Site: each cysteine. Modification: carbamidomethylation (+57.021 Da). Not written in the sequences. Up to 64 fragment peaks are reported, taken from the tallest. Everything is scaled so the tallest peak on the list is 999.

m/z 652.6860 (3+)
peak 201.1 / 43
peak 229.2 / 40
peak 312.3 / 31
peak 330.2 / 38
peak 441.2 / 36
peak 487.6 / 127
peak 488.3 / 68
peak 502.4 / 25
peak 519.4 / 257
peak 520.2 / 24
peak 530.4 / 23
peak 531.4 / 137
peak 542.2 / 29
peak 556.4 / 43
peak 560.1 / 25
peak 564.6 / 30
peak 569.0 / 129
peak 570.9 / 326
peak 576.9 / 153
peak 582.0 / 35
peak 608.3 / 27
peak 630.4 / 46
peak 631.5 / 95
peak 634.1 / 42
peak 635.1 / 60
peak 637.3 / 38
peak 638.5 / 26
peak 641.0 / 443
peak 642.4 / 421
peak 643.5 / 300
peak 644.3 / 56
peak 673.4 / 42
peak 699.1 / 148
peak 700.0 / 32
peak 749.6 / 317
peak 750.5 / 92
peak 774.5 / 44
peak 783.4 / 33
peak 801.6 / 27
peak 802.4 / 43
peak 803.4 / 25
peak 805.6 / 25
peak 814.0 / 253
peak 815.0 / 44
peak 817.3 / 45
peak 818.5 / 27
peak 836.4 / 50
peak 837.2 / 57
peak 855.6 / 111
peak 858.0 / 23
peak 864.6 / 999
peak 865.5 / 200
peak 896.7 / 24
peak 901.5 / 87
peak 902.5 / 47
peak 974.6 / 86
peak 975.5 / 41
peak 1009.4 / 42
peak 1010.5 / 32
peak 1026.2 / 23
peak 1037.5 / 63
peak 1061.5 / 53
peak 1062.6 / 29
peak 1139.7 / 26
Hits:
- DLTETLFVPTSNQHLLK | 99%
Modifications: none | Calculated mass: 1955.0364 Da | Cleavages seen: 7 of 16 | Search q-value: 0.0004 | Observed mass: 1955.036 Da | Stretches of unproven order: D1-L2, P9-K17
Interpreted peaks: 201.1 (a2), 229.2 (b2), 330.2 (b3), 441.2 (b4-18), 519.4 (y9(2+)), 569.0 (y10(2+)), 570.9 (y15-18(3+)), 576.9 (y15(3+)), 642.4 (y11(2+)), 673.4 (b6), 699.1 (y12(2+)), 749.6 (y13(2+)), 802.4 (b7-18), 803.4 (b7-18 M+1), 814.0 (y14(2+)), 855.6 (y15-18(2+)), 864.6 (y15(2+)), 901.5 (b8-18), 902.5 (b8-18 M+1), 1037.5 (y9)

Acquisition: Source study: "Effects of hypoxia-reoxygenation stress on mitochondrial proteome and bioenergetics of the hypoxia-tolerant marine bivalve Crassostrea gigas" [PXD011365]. Derived from Magallana gigas. Experimental condition: material: gill mitochondria; extract: phosphoprotein-enriched mitochondrial proteins. Enzyme used for proteolysis: trypsin. Fragments were measured at unit resolution, so match them within 0.5 m/z.